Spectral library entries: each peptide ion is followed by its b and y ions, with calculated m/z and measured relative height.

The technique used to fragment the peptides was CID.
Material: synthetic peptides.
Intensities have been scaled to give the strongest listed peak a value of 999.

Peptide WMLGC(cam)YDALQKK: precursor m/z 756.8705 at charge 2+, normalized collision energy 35
[
#1 275.208/54 = y2+
#2 318.127/165 = b2+
#3 403.266/55 = y3+
#4 431.211/118 = b3+
#5 433.243/14 = y7++
#6 488.233/40 = b4+
#7 513.258/110 = y8++
#8 516.350/67 = y4+
#9 541.769/101 = y9++
#10 587.388/355 = y5+
#11 598.311/999 = y10++
#12 648.263/133 = b5+
#13 663.831/434 = y11++
#14 702.414/279 = y6+
#15 811.327/67 = b6+
#16 865.478/247 = y7+
#17 926.354/169 = b7+
#18 997.391/51 = b8+
#19 1025.508/184 = y8+
#20 1082.530/714 = y9+
#21 1110.475/51 = b9+
#22 1195.614/652 = y10+
#23 1238.533/84 = b10+
#24 1326.654/17 = y11+
#25 1366.628/87 = b11+
]

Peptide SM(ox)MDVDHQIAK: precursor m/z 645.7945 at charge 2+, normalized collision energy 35
[
#1 218.150/312 = y2+
#2 235.075/217 = b2+
#3 331.234/162 = y3+
#4 356.193/7 = y6++
#5 366.115/123 = b3+
#6 405.727/61 = y7++
#7 459.293/283 = y4+
#8 463.241/238 = y8++
#9 480.681/51 = b8++
#10 481.142/362 = b4+
#11 528.761/621 = y9++
#12 537.223/833 = b9++
#13 572.742/83 = b10++
#14 580.211/190 = b5+
#15 596.352/891 = y5+
#16 602.278/420 = y10++
#17 695.237/156 = b6+
#18 711.378/999 = y6+
#19 810.447/749 = y7+
#20 832.296/202 = b7+
#21 925.474/803 = y8+
#22 960.355/231 = b8+
#23 1056.514/849 = y9+
#24 1073.439/648 = b9+
#25 1144.476/513 = b10+
]

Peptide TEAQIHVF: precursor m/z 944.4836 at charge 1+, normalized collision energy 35
[
#1 265.155/1 = y2+
#2 302.135/4 = b3+
#3 402.214/106 = y3+
#4 430.193/10 = b4+
#5 515.298/38 = y4+
#6 543.277/27 = b5+
#7 643.356/9 = y5+
#8 680.336/311 = b6+
#9 714.393/71 = y6+
#10 779.405/999 = b7+
#11 843.436/1 = y7+
]

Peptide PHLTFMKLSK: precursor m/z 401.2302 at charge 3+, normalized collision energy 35
[
#1 147.113/41 = y1+
#2 174.118/7 = y3++
#3 225.129/52 = b4++
#4 234.145/63 = y2+
#5 235.119/450 = b2+
#6 238.166/29 = y4++
#7 298.663/15 = b5++
#8 303.686/56 = y5++
#9 347.229/175 = y3+
#10 348.203/84 = b3+
#11 364.183/12 = b6++
#12 377.220/128 = y6++
#13 427.744/164 = y7++
#14 428.231/164 = b7++
#15 449.251/76 = b4+
#16 475.324/320 = y4+
#17 484.286/999 = y8++
#18 484.773/999 = b8++
#19 528.289/201 = b9++
#20 552.815/700 = y9++
#21 596.319/122 = b5+
#22 606.364/96 = y5+
#23 727.360/85 = b6+
#24 753.433/107 = y6+
#25 854.480/63 = y7+
#26 855.455/48 = b7+
#27 967.565/4 = y8+
#28 968.539/10 = b8+
]